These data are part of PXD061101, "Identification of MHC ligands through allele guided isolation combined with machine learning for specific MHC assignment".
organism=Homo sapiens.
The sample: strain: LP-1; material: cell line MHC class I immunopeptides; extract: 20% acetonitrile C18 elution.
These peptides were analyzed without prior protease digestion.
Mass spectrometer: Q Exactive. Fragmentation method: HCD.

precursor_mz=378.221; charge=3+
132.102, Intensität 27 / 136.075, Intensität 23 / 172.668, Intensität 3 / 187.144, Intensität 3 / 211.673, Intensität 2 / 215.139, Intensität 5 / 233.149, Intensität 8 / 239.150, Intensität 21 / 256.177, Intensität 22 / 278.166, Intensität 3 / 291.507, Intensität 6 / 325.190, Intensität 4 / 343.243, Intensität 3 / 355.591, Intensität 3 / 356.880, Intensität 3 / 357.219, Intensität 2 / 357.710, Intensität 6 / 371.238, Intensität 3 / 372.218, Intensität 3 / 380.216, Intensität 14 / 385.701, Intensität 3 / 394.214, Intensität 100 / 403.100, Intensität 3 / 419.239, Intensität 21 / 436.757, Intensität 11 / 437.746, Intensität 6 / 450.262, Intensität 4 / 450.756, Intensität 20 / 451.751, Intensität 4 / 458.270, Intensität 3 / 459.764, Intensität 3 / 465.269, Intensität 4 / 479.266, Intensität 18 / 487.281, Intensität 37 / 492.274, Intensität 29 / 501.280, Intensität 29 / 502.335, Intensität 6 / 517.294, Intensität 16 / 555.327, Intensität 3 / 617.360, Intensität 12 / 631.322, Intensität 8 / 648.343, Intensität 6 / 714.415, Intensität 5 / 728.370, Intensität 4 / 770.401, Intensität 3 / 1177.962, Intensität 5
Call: VRYPDRITL (confident)
Formula: C51H85N15O14 | Monoisotopic mass: 1131.6400 Da | Explained intensity: 70% | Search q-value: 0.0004 | From protein: Serine/threonine-protein phosphatase 4 catalytic subunit (PPP4C, P60510) | Protein's organism: Homo sapiens | Order not fixed by the main ion series: none
Peak assignments:
132.102 y1+
233.149 y2+
502.335 y4+
617.360 y5+
714.415 y6+
357.710 y6++
517.294 y8++
256.177 b2+
419.239 b3+
631.322 b5+
394.214 b6++
450.756 b7++
501.280 b8++
215.139 y2-H2O+
239.150 b2-NH3+
770.401 b6-NH3+
385.701 b6-NH3++
492.274 b8-H2O++
372.218 prec-H2O+++
371.238 internal-RIT
136.075 imm(Y)